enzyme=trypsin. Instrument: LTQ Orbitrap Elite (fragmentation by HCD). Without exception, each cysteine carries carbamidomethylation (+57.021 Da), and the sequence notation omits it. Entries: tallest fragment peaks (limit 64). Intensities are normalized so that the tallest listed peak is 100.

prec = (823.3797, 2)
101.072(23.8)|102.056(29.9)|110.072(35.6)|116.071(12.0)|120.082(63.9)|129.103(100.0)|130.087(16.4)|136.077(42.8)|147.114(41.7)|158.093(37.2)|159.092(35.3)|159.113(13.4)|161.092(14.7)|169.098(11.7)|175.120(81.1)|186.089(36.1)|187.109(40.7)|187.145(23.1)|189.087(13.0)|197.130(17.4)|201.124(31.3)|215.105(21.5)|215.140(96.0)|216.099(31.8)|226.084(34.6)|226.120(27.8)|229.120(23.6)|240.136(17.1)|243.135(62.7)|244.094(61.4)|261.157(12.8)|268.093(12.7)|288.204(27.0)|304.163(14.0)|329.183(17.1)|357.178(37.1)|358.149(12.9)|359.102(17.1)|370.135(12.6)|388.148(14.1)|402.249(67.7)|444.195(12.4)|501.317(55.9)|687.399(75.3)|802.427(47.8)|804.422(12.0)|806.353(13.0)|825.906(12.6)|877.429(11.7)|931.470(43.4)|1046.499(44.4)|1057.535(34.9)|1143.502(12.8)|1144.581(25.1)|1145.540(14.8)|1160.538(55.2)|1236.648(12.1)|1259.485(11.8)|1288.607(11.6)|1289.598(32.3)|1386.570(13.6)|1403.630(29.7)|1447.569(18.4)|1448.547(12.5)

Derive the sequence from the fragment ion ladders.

With a charge of 2+, the precursor at m/z 823.3797 amounts to 1644.745 Da as a neutral molecule.

y ladder from the C-terminus, baseline water + proton = 19.018:
y1 175.120: +156.102 = R
y2 288.204: +113.084 = L/I
y3 402.249: +114.045 = N
y4 501.317: +99.068 = V
y5 687.399: +186.082 = W
y6 802.427: +115.028 = D
y7 931.470: +129.043 = E
y8 1046.499: +115.029 = D
y9 1160.538: +114.039 = N
y11 1403.630: +243.092 = a gap that may be D + Q, or E + N, or G + W (this step gives no order)
Remaining mass between the last y ion and MH+: 242.12 = a gap that may be E + L/I, or K + N (this step gives no order)

Start at 1.007 (a proton) and follow the b series from the N-terminus:
b2 243.135: +242.128 = a gap that may be E + L/I, or K + N (this step gives no order)
b3 357.178: +114.043 = N

The complement of y 1160.538 lies 129.04 from b 357.178: E

The steps fix {242.128}NENDEDWVNLR, where a mass stands for residues that they leave open. Each L may be isoleucine.

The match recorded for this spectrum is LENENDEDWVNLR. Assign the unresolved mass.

242.128: LE, 242.127 by calculation
Its calculated mass is 1644.738 Da, and the precursor gives 1644.745.

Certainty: very high
Peak annotations: 102.06 is immonium E, 158.09 is y1-NH3, 159.09 is immonium W, 175.12 is y1, 215.14 is a2, 216.10 is int EN-CO, 226.08 is int EN-H2O, 243.14 is b2, 244.09 is int EN, 288.20 is y2, 329.18 is a3, 357.18 is b3, 402.25 is y3, 501.32 is y4, 687.40 is y5, 802.43 is y6, 931.47 is y7, 1046.50 is y8, 1160.54 is y9, 1403.63 is y11